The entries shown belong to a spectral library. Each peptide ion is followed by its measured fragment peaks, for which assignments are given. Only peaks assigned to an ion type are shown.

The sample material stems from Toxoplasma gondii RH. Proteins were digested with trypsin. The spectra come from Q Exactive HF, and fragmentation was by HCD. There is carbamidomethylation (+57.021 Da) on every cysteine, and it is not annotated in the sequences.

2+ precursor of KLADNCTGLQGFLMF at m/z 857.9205
Mz 120.081 Int 1.000 immonium F; Mz 166.086 Int 0.146 y1+; Mz 171.112 Int 0.071 int GL; Mz 177.102 Int 0.083 int GF-CO;
Mz 186.088 Int 0.111 int QG; Mz 205.098 Int 0.135 int GF; Mz 217.137 Int 0.331 int LM-CO; Mz 245.132 Int 0.179 int LM;
Mz 261.160 Int 0.065 int FL; Mz 297.128 Int 0.343 y2+; Mz 313.222 Int 0.067 b3+; Mz 318.182 Int 0.159 int GFL;
Mz 333.157 Int 0.058 int QGF; Mz 525.270 Int 0.069 b5-NH3+; Mz 579.783 Int 0.233 b11++; Mz 702.314 Int 0.066 b6+;
Mz 803.372 Int 0.075 b7+; Mz 860.390 Int 0.253 b8+; Mz 973.484 Int 0.292 b9+; Mz 1101.530 Int 0.103 b10+;
Mz 1158.565 Int 0.250 b11+; Mz 1288.579 Int 0.063 b12-NH3+; Mz 1305.631 Int 0.312 b12+; Mz 1418.698 Int 0.111 b13+
Conf.: almost certain, 99%

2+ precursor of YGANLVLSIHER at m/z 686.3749
Mz 102.056 Int 0.139 immonium E; Mz 110.072 Int 0.399 immonium H; Mz 112.087 Int 0.116 immonium R-NH3; Mz 136.076 Int 0.841 immonium Y;
Mz 158.093 Int 0.072 y1-NH3+; Mz 175.120 Int 0.523 y1+; Mz 221.093 Int 0.470 b2+; Mz 243.109 Int 0.108 int GAN;
Mz 292.129 Int 0.154 b3+; Mz 299.174 Int 0.097 int ANL; Mz 338.183 Int 0.579 int SIH; Mz 356.193 Int 0.115 int GANL;
Mz 377.720 Int 0.093 y6++; Mz 389.147 Int 0.071 b4-NH3+; Mz 406.170 Int 0.150 b4+; Mz 424.195 Int 0.082 y3-NH3+;
Mz 441.218 Int 0.100 y3+; Mz 491.263 Int 0.145 a5+; Mz 519.257 Int 0.165 b5+; Mz 600.306 Int 0.123 b6-H2O+;
Mz 618.319 Int 0.079 b6+; Mz 624.312 Int 0.102 y5-NH3+; Mz 641.332 Int 0.573 y5+; Mz 736.405 Int 0.124 y6-H2O+;
Mz 737.394 Int 0.077 y6-NH3+; Mz 754.423 Int 1.000 y6+; Mz 836.457 Int 0.094 y7-NH3+; Mz 853.495 Int 0.912 y7+;
Mz 966.572 Int 0.247 y8+; Mz 1080.614 Int 0.177 y9+
Conf.: almost certain, 99%

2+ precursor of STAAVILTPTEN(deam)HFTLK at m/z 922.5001
Mz 129.102 Int 0.308 y1-H2O+; Mz 130.086 Int 0.189 y1-NH3+; Mz 242.114 Int 0.372 b3-H2O+; Mz 242.150 Int 0.238 int AAV;
Mz 260.124 Int 0.557 b3+; Mz 313.151 Int 0.378 b4-H2O+; Mz 331.163 Int 1.000 b4+; Mz 412.220 Int 0.357 b5-H2O+;
Mz 430.229 Int 0.615 b5+; Mz 645.380 Int 0.882 y5+; Mz 760.393 Int 0.320 y6+; Mz 1069.529 Int 0.262 y9-H2O+;
Mz 1087.544 Int 0.839 y9+; Mz 1188.584 Int 0.604 y10+; Mz 1301.668 Int 0.278 y11+; Mz 1396.723 Int 0.196 y12-H2O+;
Mz 1414.748 Int 0.295 y12+
Conf.: highly likely, 90%

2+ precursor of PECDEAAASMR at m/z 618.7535
Mz 102.056 Int 0.202 immonium E; Mz 133.043 Int 0.145 immonium C(cam); Mz 175.120 Int 0.458 y1+; Mz 199.108 Int 1.000 a2+;
Mz 227.103 Int 0.608 b2+; Mz 393.190 Int 0.196 y3+; Mz 464.225 Int 0.286 y4+; Mz 535.263 Int 0.425 y5+;
Mz 606.303 Int 0.398 y6+; Mz 735.348 Int 0.440 y7+; Mz 850.373 Int 0.579 y8+; Mz 1010.413 Int 0.967 y9+;
Mz 1139.444 Int 0.470 y10+
Conf.: almost certain, 99%